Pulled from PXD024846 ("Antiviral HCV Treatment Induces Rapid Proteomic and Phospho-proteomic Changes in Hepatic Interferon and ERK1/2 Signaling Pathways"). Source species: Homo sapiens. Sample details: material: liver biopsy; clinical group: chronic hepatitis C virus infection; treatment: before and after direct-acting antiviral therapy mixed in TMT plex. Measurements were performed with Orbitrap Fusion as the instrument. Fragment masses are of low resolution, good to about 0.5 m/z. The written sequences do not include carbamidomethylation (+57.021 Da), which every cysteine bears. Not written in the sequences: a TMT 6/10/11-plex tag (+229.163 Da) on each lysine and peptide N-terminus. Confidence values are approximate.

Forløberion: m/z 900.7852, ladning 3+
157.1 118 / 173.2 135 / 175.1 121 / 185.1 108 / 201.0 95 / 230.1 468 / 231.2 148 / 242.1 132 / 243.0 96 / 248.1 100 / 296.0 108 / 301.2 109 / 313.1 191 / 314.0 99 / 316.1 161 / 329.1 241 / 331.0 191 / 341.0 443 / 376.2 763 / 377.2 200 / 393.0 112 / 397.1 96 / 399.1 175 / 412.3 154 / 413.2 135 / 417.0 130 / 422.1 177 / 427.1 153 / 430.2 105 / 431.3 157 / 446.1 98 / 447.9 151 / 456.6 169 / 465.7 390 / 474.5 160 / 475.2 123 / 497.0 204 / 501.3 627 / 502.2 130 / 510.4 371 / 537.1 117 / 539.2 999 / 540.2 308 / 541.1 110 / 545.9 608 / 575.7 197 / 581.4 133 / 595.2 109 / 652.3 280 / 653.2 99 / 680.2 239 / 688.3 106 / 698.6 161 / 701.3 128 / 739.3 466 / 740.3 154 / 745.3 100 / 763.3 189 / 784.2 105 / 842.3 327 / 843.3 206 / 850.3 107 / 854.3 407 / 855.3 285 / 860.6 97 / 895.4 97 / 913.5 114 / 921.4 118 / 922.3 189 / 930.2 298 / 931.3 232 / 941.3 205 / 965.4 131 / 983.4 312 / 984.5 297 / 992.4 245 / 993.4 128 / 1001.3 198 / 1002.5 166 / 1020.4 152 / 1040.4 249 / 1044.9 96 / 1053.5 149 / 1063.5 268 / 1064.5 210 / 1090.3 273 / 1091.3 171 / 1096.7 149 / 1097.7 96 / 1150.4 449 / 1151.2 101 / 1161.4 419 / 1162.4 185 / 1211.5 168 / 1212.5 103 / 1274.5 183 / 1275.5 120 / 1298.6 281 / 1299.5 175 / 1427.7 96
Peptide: SLS[+79.9663]TYSAAALQSDLEDSLYK
Confidence: 50%
Could also be: S[+79.9663]LSTYSAAALQSDLEDSLYK (confidence 40%); SLST[+79.9663]YSAAALQSDLEDSLYK (confidence 5%)
Protein's organism: Homo sapiens
Ions assigned, taking the likeliest candidate: 539.2 is y2; 376.2 is y1; 545.9 is b8^2; 739.3 is y4; 1161.4 is b9; 854.3 is y5; 983.4 is y6; 540.2 is y2 isotope; 855.3 is y5 isotope; 1298.6 is y9; 652.3 is y3; 1090.3 is b8; 1063.5 is b9-98; 992.4 is b8-98; 680.2 is b4-18; 1064.5 is b9-98 isotope; 377.2 is y1 isotope; 1001.3 is b7-18; 763.3 is b5-98; 1162.4 is b9 isotope; 1274.5 is b10; 1299.5 is y9 isotope; 1091.3 is b8 isotope; 1211.5 is y8; 740.3 is y4 isotope; 965.4 is y6-18; 993.4 is b8-98 isotope; 1275.5 is b10 isotope; 921.4 is b7-98; 850.3 is b6-98 or b14-18^2; 430.2 is b2; 1212.5 is y8 isotope; 745.3 is b12^2; 653.2 is y3 isotope